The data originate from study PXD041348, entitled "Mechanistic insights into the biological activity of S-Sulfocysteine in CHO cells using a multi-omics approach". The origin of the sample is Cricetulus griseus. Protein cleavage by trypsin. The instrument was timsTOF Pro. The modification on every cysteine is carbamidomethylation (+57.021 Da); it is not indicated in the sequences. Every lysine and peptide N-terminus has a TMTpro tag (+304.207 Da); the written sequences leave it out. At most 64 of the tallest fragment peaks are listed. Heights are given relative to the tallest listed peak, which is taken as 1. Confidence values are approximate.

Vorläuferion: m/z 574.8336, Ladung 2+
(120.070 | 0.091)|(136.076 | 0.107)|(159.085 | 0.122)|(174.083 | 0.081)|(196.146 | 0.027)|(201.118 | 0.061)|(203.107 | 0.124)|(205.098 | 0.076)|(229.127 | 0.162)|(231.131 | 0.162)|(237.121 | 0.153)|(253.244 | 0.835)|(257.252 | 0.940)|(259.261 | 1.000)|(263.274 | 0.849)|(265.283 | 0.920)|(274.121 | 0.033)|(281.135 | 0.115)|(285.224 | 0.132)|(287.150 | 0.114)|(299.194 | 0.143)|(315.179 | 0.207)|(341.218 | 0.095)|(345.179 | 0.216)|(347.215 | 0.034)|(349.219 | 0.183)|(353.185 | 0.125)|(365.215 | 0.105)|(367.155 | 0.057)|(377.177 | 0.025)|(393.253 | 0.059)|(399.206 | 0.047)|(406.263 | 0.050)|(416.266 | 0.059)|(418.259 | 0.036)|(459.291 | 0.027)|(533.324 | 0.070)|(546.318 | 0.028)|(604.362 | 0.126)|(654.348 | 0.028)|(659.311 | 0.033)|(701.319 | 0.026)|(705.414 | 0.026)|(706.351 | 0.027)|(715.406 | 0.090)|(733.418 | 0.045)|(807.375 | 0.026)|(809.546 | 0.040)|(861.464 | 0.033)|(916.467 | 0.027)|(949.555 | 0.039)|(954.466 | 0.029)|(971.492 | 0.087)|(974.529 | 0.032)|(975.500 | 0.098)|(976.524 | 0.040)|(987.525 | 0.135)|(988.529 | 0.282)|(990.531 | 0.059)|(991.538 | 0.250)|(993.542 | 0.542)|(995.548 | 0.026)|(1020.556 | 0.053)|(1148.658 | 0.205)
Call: EVAEQLR
Conf.: 90%
Alternative assignments: none
Formula: C43[13C]7H86N12[15N]2O16
Calculated mass: 1147.6522 Da
Precursor error: +0.4 ppm
Matched intensity: 7%
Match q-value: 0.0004
Precursor neutral mass: 1147.653 Da
Identified fragments:
416.266  y3
715.406  y6
533.324  b2
604.362  b3
733.418  b4
861.464  b5
974.529  b6
406.263  a1
705.414  a4
1148.658  precursor